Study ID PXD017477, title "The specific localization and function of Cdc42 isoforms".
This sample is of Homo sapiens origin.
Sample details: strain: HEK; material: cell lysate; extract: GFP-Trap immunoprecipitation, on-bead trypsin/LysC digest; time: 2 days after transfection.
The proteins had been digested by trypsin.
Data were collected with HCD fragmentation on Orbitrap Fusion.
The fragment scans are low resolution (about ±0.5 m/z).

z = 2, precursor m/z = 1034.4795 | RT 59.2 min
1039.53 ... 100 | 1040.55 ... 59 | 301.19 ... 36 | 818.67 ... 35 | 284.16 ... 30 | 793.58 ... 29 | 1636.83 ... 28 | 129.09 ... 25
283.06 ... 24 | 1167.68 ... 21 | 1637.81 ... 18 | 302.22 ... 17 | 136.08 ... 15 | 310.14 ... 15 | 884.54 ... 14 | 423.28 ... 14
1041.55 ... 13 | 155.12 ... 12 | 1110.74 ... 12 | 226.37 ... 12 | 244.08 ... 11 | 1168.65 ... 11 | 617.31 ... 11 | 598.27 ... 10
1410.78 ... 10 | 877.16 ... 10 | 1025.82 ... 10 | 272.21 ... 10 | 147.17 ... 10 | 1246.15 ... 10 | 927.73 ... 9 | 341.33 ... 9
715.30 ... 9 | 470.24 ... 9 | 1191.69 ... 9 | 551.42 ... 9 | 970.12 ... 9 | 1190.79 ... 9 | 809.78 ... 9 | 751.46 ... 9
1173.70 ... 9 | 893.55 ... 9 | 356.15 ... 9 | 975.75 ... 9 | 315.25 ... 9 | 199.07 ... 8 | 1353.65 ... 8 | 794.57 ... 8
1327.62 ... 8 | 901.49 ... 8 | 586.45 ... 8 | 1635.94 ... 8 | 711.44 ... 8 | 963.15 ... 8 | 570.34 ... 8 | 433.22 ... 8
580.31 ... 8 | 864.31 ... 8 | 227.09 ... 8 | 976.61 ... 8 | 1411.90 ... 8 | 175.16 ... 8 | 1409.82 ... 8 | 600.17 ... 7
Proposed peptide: ATQMPEGGQ[Deamidated]GAPPMYQLYK
Conf.: 95%
Modified residues: deamidation on Q9; Molecular formula: C91H138N22O29S2; Monoisotopic mass: 2066.9441 Da; Cleavages seen: 11 of 18; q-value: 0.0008; Source protein: DNA-dependent protein kinase catalytic subunit (PRKDC, P78527); Organism: Homo sapiens; Neutral mass: 2066.944 Da; Order taken from the database: A1-Q3, P5-E6, G8-Q9, P12-Y15
Fragment annotation: y(8) = 1039.53, y(8) isotope = 1040.55, b(3) = 301.19, y(15)++ = 818.67, b(3)-NH3 = 284.16, y(15) = 1636.83, y(1)-H2O = 129.09, y(10) = 1167.68, y(15) isotope = 1637.81, Y immonium = 136.08, y(2) = 310.14, y(16)++ = 884.54, y(3) = 423.28, b(2)-H2O = 155.12, y(9) = 1110.74, y(10) isotope = 1168.65, y(13) = 1410.78, precursor-H2O++ = 1025.82, y(1) = 147.17, b(7) = 715.30, y(4) = 551.42, y(12) = 1353.65, b(9) = 901.49, y(13) isotope = 1411.90